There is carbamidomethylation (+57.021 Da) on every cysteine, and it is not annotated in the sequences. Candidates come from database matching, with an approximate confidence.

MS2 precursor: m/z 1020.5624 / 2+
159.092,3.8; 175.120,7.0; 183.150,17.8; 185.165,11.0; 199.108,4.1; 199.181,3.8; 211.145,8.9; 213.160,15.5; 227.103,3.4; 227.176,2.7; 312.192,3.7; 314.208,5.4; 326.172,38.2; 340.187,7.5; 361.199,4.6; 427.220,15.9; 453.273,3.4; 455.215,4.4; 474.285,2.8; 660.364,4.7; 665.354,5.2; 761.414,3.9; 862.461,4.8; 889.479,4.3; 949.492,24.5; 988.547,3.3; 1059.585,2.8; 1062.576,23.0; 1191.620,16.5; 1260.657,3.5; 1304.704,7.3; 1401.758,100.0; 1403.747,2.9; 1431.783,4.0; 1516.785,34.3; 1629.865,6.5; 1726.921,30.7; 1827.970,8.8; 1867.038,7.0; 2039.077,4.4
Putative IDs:
* LVTPIDPLEISTTWIWR [99%]
Elemental formula: C97H150N22O26; Monoisotopic mass: 2039.1092 Da; Error: +0.5 ppm; Intensity explained: 91%; Source protein: Aldose 1-epimerase (SRIMR7_20785, A0ABY3Z3Q1)
Assigned peaks: y1 = 175.120, y2 = 361.199, y3 = 474.285, y4 = 660.364, y5 = 761.414, y6 = 862.461, y7 = 949.492, y8 = 1062.576, y9 = 1191.620, y10 = 1304.704, y11 = 1401.758, y12 = 1516.785, y13 = 1629.865, y14 = 1726.921, y15 = 1827.970, b2 = 213.160, b3 = 314.208, a2 = 185.165, int PI-28 = 183.150, int TP = 199.108, int PI = 211.145, int TPI = 312.192, int PID = 326.172, int PLE = 340.187, int TPID = 427.220, int PLEI = 453.273, int DPLE = 455.215, int PIDPLE = 665.354, immonium W = 159.092

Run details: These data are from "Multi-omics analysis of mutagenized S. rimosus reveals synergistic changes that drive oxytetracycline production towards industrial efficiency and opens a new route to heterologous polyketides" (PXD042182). The sample is from Streptomyces rimosus subsp. rimosus. Experimental condition: material: cells. Proteolysis was carried out with trypsin. MS used: Q Exactive HF. The peak lists were processed by MaxQuant, which moves fragments of known charge to their 1+ m/z.